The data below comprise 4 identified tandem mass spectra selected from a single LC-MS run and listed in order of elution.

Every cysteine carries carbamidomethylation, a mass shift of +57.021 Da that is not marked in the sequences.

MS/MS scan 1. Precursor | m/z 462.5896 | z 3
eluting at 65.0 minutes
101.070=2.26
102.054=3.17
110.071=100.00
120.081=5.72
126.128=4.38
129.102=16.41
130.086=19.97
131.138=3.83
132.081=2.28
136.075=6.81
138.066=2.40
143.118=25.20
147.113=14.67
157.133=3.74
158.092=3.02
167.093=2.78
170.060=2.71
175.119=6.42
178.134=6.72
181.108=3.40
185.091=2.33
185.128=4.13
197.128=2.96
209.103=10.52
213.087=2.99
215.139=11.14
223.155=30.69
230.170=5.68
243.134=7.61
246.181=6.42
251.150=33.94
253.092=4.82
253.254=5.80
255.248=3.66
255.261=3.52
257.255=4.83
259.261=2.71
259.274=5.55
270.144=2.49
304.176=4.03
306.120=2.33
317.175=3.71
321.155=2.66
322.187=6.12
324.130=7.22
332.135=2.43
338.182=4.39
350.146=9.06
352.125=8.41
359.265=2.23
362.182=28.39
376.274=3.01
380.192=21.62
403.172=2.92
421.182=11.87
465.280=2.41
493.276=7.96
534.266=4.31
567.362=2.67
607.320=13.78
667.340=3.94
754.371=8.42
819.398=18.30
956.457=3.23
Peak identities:
- E immonium, 102.054
- H immonium, 110.071
- y1-H2O, 129.102
- y1-NH3, 130.086
- y1, 147.113
- internal AI-CO, 157.133
- internal HA-CO, 181.108
- internal PD-CO, 185.091
- internal AI, 185.128
- internal HA, 209.103
- internal PD, 213.087
- internal LE-CO, 215.139
- a2, 223.155
- internal LE, 243.134
- y2, 246.181
- b2, 251.150
- internal DH, 253.092
- internal HAI, 322.187
- internal DHA, 324.130
- internal PDH, 350.146
- y3, 359.265
- b3-H2O, 362.182
- b3, 380.192
- internal PDHA, 421.182
- a4, 465.280
- b4, 493.276
- internal PDHAI, 534.266
- y5, 567.362
- b5, 607.320
- b7, 819.398
- b8, 956.457
Peptide call: HLEINPDHAIVK, probability 99%
Elemental formula: C62H100N18O18 | Share of listed intensity explained: 72%

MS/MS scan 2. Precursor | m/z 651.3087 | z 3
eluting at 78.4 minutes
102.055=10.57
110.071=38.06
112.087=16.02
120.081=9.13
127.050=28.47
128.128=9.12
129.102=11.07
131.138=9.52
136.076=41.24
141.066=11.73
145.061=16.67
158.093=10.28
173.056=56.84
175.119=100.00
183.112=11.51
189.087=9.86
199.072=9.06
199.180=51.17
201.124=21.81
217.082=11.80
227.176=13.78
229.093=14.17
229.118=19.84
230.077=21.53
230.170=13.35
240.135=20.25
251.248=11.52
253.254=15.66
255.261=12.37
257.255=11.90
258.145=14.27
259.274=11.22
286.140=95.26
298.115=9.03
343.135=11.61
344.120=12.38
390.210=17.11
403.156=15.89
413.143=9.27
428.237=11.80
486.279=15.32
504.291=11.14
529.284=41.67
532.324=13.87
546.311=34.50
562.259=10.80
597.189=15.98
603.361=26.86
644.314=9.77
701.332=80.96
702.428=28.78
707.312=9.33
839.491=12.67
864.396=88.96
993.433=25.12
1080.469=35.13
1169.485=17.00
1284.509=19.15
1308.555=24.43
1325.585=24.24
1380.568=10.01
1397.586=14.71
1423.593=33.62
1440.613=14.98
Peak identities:
- E immonium, 102.055
- R-NH3 immonium, 112.087
- Y immonium, 136.076
- a2, 145.061
- y1-NH3, 158.093
- b2, 173.056
- y1, 175.119
- internal SE-CO, 189.087
- internal SE-H2O, 199.072
- internal II-CO, 199.180
- internal DI-CO, 201.124
- internal SE, 217.082
- internal II, 227.176
- internal GGN, 229.093
- internal DI, 229.118
- internal DGG, 230.077
- a3, 258.145
- b3, 286.140
- internal DGGN, 344.120
- y3-NH3, 428.237
- y4-NH3, 529.284
- y4, 546.311
- y5-NH3, 644.314
- y6-NH3, 701.332
- y7-NH3, 864.396
- y8-NH3, 993.433
- y9-NH3, 1080.469
- y12-NH3, 1308.555
- y12, 1325.585
- y13-NH3, 1423.593
- y13, 1440.613
Peptide call: GDIIIDGGNSEYGDTNRR, probability 90%
Elemental formula: C79H126N26O32 | Share of listed intensity explained: 66% | Protein's organism: Mytilus galloprovincialis

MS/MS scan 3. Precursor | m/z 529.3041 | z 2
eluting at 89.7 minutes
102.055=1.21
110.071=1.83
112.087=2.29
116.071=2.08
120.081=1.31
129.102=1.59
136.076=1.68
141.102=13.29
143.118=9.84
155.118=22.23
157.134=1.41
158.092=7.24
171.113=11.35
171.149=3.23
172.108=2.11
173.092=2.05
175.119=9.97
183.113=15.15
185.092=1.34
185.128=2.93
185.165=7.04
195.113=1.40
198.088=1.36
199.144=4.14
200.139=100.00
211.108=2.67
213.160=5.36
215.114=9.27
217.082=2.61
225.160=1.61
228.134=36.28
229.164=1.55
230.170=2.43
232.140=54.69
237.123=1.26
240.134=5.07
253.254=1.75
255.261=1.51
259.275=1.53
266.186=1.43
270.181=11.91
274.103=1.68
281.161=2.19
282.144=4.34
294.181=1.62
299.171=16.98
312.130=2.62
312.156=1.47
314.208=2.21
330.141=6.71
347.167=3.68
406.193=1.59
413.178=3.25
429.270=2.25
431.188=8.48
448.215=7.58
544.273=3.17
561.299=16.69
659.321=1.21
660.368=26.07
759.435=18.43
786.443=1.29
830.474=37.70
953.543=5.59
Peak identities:
- R-NH3 immonium, 112.087
- internal AV-CO, 143.118
- internal IA-CO, 157.134
- y1-NH3, 158.092
- internal AV, 171.113
- internal VV-CO, 171.149
- y1, 175.119
- internal IA, 185.128
- internal VI-CO, 185.165
- internal VV, 199.144
- a2, 200.139
- b2-NH3, 211.108
- internal VI, 213.160
- y2-NH3, 215.114
- internal TD, 217.082
- b2, 228.134
- y2, 232.140
- internal AVV, 270.181
- internal TDG, 274.103
- b3-H2O, 281.161
- b3-NH3, 282.144
- b3, 299.171
- internal VIT, 314.208
- y3-NH3, 330.141
- y3, 347.167
- y4-NH3, 431.188
- y4, 448.215
- y5-NH3, 544.273
- y5, 561.299
- y6, 660.368
- y7, 759.435
- y8, 830.474
Peptide call: NIAVVITDGR, probability 99%
Elemental formula: C45H80N14O15 | Share of listed intensity explained: 80% | Protein's organism: Mytilus galloprovincialis

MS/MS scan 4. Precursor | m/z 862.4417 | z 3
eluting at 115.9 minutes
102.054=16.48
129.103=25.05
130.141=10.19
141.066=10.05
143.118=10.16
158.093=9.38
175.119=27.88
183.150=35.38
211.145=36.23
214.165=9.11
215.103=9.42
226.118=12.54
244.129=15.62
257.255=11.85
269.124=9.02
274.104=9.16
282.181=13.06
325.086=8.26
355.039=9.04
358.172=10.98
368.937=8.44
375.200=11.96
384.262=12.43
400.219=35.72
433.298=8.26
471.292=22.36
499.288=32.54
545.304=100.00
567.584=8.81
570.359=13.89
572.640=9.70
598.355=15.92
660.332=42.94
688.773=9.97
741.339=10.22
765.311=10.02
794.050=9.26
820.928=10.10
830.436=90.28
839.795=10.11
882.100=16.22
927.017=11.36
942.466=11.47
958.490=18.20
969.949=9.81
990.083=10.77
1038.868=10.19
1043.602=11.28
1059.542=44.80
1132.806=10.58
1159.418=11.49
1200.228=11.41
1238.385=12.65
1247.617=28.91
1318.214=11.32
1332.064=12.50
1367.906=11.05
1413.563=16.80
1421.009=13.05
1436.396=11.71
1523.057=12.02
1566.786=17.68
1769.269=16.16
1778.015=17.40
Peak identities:
- E immonium, 102.054
- y1-NH3, 158.093
- y1, 175.119
- internal PL-CO, 183.150
- internal PL, 211.145
- b2, 215.103
- internal DK, 244.129
- internal GTD, 274.104
- internal PLA, 282.181
- y3-NH3, 358.172
- y3, 375.200
- internal KGVV, 384.262
- b4, 400.219
- a5, 471.292
- b5, 499.288
- y5, 545.304
- a6, 570.359
- b6, 598.355
- y6, 660.332
- y8, 830.436
- y9, 958.490
- y10, 1059.542
- y12, 1247.617
Peptide call: VDKGVVPLAGTDGESTTQGLDGLAER, probability 90%
Elemental formula: C108H181N31O42 | Share of listed intensity explained: 58% | Protein's organism: Mytilus galloprovincialis

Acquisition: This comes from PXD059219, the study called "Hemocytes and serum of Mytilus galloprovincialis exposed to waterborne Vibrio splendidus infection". Organism(s): Mytilus galloprovincialis. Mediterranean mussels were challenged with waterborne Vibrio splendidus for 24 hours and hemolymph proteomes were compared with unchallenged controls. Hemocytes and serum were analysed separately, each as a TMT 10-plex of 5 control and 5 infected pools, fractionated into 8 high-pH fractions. Sample details: run type: fraction series; material: hemocytes; tmt mix: 5 control and 5 Vibrio splendidus infected pools; fraction: high pH fraction 1. The protein sample was treated with trypsin for digestion. MS/MS acquired on LTQ Orbitrap Elite.